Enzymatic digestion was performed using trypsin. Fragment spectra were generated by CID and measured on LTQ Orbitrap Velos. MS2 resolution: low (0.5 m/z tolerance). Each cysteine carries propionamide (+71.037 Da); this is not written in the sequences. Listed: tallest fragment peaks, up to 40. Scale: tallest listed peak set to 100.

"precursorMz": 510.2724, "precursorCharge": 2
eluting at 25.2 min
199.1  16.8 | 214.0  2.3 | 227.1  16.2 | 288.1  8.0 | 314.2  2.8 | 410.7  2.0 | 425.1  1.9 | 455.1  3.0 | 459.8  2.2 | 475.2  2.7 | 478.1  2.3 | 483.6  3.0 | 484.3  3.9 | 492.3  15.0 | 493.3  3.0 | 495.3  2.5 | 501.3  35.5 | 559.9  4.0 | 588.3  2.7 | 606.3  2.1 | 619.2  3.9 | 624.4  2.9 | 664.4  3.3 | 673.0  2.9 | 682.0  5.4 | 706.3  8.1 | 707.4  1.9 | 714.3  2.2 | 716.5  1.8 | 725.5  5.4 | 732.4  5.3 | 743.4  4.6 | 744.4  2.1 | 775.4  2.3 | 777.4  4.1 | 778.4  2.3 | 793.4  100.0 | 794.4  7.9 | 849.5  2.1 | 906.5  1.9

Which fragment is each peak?
- y2, 288.1
- y5, 619.2
- y6, 706.3
- y7, 793.4
- y8, 906.5
- b2, 227.1
- b3, 314.2
- b7, 732.4
- y7-H2O, 775.4
- b7-H2O, 714.3
- a2, 199.1
- precursor-H2O++, 501.3
- y6 iso1, 707.4
- y7 iso1, 794.4

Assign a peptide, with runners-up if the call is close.
IISSDTDLR [confident, 98%]

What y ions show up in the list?
y2, y5, y6, y7 and y8.